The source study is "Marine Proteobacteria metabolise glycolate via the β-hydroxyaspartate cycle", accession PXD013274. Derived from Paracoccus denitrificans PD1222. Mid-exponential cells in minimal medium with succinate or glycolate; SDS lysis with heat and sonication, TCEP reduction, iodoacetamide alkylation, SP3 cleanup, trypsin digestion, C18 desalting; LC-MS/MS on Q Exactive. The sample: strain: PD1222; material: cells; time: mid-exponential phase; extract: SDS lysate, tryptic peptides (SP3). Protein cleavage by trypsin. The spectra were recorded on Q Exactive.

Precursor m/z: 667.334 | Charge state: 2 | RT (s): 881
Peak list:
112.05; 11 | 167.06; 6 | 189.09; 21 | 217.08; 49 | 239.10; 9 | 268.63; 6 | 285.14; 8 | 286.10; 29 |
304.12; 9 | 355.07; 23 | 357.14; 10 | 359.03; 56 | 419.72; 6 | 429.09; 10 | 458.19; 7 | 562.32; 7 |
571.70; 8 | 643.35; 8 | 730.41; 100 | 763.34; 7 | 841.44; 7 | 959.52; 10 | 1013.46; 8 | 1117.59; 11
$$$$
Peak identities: 730.41 [y8+]; 217.08 [b2+]; 286.10 [b3-H2O+]; 189.09 [a2+]; 1117.59 [y12+]; 357.14 [b4-H2O+]; 959.52 [y10+]; 304.12 [b3+]; 841.44 [y9-NH3+]; 562.32 [y6+]; 458.19 [b5-H2O+]
Interpretation: SESATQPASTVAGK (90%)
Modified residues: none | Share of listed intensity explained: 61% | Protein: Rhamnosyl transferase (Pden_2007, A1B3K5) | Location: 306-319 | Organism: Paracoccus denitrificans | Neutral mass: 1332.653 Da